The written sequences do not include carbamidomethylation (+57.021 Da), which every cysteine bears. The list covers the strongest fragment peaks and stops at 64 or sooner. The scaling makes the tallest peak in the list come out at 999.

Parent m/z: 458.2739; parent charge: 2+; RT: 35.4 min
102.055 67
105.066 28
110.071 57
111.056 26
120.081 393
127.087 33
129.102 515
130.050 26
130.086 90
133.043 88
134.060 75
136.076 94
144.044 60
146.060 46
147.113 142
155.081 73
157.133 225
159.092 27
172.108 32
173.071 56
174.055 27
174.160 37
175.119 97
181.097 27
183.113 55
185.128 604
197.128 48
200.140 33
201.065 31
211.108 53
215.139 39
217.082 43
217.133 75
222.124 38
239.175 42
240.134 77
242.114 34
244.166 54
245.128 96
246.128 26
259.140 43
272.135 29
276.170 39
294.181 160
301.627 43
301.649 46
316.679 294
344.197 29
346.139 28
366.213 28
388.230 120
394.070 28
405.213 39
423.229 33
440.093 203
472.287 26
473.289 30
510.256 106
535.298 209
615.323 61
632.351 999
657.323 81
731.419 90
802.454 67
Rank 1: LAVPFVNR - very strong
PTMs: none | Molecular formula: C43H70N12O10 | Theoretical neutral mass: 914.5338 Da | Mass error: -0.6 ppm | Bonds covered: 6 of 7 | Protein: Coagulation factor IX (f9.L, A0A1L8F826) | Organism: Xenopus laevis | Neutral mass: 914.533 Da | Order not fixed by the main ion series: V6-N7
Marked peaks: immonium F at 120.081 | a2+ at 157.133 | y1+ at 175.119 | b2+ at 185.128 | internal VP at 197.128 | internal PF-CO at 217.133 | internal PF at 245.128 | y2-NH3+ at 272.135 | y5++ at 316.679 | internal VPF at 344.197 | y6++ at 366.213 | y3+ at 388.230 | y4+ at 535.298 | y5-NH3+ at 615.323 | y5+ at 632.351 | y6+ at 731.419 | y7+ at 802.454

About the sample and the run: organism=Xenopus laevis. The sample: material: calvaria bone (frontoparietal); time: stage NF60 (metamorphic tadpole). Digestion of the proteins employed trypsin. Fragment spectra were generated by HCD and measured on Q Exactive HF-X.